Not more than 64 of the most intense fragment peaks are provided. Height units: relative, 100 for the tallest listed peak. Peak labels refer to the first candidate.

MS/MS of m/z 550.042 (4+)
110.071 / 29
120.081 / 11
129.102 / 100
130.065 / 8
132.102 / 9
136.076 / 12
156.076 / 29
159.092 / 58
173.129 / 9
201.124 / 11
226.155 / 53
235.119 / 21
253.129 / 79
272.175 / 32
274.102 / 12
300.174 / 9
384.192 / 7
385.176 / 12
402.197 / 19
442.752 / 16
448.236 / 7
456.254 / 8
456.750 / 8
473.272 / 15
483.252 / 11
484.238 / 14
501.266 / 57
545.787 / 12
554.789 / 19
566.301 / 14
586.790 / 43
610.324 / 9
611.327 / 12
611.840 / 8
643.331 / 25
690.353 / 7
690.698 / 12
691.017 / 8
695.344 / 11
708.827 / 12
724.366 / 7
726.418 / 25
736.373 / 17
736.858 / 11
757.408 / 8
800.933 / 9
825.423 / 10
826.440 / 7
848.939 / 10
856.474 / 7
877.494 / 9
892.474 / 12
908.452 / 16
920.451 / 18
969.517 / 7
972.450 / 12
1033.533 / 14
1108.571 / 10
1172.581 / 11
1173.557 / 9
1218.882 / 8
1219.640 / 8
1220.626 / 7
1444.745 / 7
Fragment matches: 156.076 is y1+, 253.129 is y2+, 724.366 is y6+, 825.423 is y7+, 972.450 is y8+, 1172.581 is y10+, 586.790 is y10++, 643.331 is y11++, 736.373 is y12++, 848.939 is y14++, 566.301 is y14+++, 690.353 is y18+++, 402.197 is b4+, 501.266 is b5+, 726.418 is b7+, 456.750 is b8++, 235.119 is y2-H2O+, 908.452 is y8-CH4SO+, 1108.571 is y10-CH4SO+, 554.789 is y10-CH4SO++, 384.192 is b4-H2O+, 385.176 is b4-NH3+, 483.252 is b5-H2O+, 484.238 is b5-NH3+, 448.236 is b8-NH3++, 473.272 is a5+, 545.787 is precursor-NH3++++, 173.129 is internal IS-CO, 201.124 is internal IS, 226.155 is internal PK, 274.102 is internal GTD, 110.071 is Imm-H, 159.092 is Imm-W
Best candidate: KGTDVPKWISIM(ox)TERSVPH
Confidence in the match: confident
Molecular formula: C97H157N27O29S | Monoisotopic mass: 2196.1361 Da | Share of listed intensity explained: 62% | Backbone bonds with an ion: 11 of 18 | Neutral mass: 2196.139 Da

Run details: The analysed material came from Homo sapiens. Fragmentation was carried out by HCD.